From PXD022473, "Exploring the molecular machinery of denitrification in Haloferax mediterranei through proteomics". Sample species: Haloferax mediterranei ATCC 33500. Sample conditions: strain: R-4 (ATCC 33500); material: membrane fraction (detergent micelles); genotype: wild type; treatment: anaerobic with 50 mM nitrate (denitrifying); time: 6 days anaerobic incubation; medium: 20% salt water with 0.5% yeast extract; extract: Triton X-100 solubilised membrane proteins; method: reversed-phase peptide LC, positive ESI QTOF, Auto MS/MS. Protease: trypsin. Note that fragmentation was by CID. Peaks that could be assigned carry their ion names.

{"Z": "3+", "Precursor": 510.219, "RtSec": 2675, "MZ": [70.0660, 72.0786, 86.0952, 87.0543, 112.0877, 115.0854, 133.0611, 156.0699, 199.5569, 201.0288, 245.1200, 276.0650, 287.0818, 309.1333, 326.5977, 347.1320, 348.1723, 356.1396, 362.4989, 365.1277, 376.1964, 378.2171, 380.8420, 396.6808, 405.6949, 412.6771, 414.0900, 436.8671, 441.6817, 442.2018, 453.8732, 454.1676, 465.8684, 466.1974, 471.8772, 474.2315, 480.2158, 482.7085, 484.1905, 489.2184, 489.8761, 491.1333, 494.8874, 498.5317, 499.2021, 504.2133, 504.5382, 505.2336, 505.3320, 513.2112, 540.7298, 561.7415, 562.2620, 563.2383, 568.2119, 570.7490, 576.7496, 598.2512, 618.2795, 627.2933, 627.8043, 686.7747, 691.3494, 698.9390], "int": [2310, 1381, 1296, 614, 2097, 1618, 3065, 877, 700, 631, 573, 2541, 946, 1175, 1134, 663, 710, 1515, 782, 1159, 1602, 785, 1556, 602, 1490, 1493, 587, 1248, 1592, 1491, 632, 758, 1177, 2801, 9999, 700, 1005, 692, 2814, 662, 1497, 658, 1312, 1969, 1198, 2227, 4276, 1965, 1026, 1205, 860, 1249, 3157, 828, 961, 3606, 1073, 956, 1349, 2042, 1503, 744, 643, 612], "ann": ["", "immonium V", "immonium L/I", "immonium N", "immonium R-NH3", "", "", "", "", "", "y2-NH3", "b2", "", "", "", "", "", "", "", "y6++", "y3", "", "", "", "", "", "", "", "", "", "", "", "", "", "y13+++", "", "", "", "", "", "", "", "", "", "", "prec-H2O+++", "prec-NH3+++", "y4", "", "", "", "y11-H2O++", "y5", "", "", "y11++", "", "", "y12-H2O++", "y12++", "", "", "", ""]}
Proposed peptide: DC[Carbamidomethyl]LGGVVVEGENSR with a calcium ion in place of two protons (+37.947 Da) (unlocalised), probability 0.40
Precursor neutral mass: 1527.635 Da